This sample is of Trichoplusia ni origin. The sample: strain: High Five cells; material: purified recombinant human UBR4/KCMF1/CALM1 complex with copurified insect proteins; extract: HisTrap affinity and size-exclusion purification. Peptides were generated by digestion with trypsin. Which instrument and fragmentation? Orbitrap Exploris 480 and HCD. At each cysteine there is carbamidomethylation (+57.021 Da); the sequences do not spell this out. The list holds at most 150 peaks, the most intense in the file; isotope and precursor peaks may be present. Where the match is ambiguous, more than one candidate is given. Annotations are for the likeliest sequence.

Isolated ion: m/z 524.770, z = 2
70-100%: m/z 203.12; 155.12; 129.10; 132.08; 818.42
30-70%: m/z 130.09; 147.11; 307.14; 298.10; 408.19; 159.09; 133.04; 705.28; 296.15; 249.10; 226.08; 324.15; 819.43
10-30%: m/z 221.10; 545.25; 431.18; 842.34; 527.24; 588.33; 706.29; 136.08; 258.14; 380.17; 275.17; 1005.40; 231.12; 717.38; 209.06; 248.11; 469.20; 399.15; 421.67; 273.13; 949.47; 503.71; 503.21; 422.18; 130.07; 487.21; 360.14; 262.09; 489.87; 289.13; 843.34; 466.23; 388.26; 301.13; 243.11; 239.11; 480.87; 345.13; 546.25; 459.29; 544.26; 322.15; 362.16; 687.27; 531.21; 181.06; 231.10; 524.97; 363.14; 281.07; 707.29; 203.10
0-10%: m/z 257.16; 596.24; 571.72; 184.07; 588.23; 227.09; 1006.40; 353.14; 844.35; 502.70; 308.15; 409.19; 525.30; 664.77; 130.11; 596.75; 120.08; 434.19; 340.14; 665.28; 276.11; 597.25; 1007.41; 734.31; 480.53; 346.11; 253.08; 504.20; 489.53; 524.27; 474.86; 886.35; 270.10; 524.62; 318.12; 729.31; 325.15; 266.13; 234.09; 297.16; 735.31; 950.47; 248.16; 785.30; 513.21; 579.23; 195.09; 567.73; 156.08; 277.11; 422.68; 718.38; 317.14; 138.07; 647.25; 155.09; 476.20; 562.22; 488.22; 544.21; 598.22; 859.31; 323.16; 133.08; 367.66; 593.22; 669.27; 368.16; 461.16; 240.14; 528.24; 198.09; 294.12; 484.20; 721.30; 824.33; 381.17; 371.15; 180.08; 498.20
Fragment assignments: 147.11 = y1, 275.17 = y2, 388.26 = y3, 459.29 = y4, 588.33 = y5, 717.38 = y6, 818.42 = y7, 949.47 = y8, 231.12 = b2, 129.10 = y1-H2O, 130.09 = y1-NH3, 257.16 = y2-H2O, 258.14 = y2-NH3, 466.23 = y8-H2O^2, 203.12 = a2, 360.14 = int. TEE, 431.18 = int. TEEA, 130.11 = y1-H2O 13C, 718.38 = y6 13C, 819.43 = y7 13C, 950.47 = y8 13C
Candidates, best first:
  VMTEEAIQK, probability 99%
Mods: none
Intensity explained: 27%
Bond coverage: 8 of 8
Protein match: INO80 complex subunit B (LOC113505931, A0A7E5WUU3)
Organism: Trichoplusia ni
Neutral mass: 1047.525 Da
Stretches of unproven order: none